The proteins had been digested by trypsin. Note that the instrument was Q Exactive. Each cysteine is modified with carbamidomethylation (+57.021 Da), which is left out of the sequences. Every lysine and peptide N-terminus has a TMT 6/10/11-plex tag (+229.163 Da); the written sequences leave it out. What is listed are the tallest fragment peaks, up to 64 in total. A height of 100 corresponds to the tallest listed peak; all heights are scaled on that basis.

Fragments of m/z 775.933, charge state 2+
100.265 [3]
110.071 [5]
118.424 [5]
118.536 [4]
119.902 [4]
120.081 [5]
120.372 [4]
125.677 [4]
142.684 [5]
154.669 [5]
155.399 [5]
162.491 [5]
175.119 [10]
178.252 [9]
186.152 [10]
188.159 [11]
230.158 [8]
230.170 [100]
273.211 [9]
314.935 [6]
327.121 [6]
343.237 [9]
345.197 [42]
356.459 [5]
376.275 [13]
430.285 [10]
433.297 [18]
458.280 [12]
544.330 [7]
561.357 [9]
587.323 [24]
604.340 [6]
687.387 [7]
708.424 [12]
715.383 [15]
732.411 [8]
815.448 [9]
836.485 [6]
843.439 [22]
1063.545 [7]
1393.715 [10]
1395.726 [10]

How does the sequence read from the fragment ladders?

Precursor neutral mass is 1549.851 Da (m/z 775.933, charge state 2+).

Series: y; read from: C-terminus; start: water plus a proton (19.018):
y1 376.275: +357.257 = K(+229.16)
y2 433.297: +57.022 = G
y3 561.357: +128.060 = Q
y4 708.424: +147.067 = F
y5 836.485: +128.061 = Q
Remainder from the last y ion to MH+: 714.37 = a gap, not read here

b ions read from the N-terminal end; the starting point is a proton (1.007):
b1 345.197: +344.190 = D with the terminal +229.16
b2 458.280: +113.083 = L/I
b3 587.323: +129.043 = E
b4 715.383: +128.060 = Q
b5 843.439: +128.056 = Q

DIEQQFQGK matches; calculated mass 1549.851 Da. The ladders do not distinguish L from I.

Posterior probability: 99%
Assignments:
- y1, 376.275
- y2, 433.297
- y3, 561.357
- y4, 708.424
- y5, 836.485
- b1, 345.197
- b2, 458.280
- b3, 587.323
- b4, 715.383
- b5, 843.439
- y3-NH3, 544.330
- a2, 430.285
- a4, 687.387
- a5, 815.448
- imm(F), 120.081
- intact tag, 230.170